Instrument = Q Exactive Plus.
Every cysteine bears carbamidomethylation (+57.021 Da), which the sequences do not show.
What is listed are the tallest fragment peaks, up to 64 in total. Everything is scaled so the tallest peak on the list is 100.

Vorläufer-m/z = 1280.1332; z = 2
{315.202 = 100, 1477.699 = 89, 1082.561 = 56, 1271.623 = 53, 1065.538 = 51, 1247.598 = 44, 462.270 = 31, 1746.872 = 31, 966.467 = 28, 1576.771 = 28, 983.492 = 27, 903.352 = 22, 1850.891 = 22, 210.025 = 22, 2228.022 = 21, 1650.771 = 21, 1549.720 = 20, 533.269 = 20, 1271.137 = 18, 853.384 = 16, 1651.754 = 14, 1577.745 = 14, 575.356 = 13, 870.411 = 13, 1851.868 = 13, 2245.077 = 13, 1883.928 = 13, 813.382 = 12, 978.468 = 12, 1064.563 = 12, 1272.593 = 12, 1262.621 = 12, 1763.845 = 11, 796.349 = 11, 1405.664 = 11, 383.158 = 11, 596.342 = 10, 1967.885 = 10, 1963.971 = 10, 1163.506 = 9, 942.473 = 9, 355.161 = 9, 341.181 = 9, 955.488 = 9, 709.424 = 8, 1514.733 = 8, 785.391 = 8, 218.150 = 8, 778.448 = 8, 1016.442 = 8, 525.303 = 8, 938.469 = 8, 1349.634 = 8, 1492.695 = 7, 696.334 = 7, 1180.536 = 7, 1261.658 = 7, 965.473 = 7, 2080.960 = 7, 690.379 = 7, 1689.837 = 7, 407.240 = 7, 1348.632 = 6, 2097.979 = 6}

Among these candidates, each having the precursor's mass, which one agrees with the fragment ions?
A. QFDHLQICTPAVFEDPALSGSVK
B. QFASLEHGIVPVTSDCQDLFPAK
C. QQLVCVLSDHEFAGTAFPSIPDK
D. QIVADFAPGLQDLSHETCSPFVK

Answer: B
Matches among the b and y ions: 0 for A, 19 for B, 1 for C and 0 for D.

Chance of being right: 99%
What each peak is:
mz,ion
315.202,y3
1477.699,y13
1082.561,b10
1271.623,precursor-NH3++
1065.538,b10-NH3
462.270,y4
1746.872,y16
966.467,b9-NH3
1576.771,y14
983.492,b9
2228.022,b20-NH3
1271.137,precursor-H2O++
853.384,b8-NH3
575.356,y5
870.411,b8
1851.868,b17-H2O
2245.077,b20
1883.928,y17
813.382,b7
978.468,y8
1064.563,b10-H2O
796.349,b7-NH3
1967.885,b18-NH3
1163.506,y10-NH3
942.473,y17++
955.488,a9
785.391,a7
218.150,y2
1180.536,y10
1261.658,b12-NH3
965.473,b9-H2O
2080.960,b19-NH3
690.379,y6
1689.837,y15
407.240,HGIV internal
2097.979,b19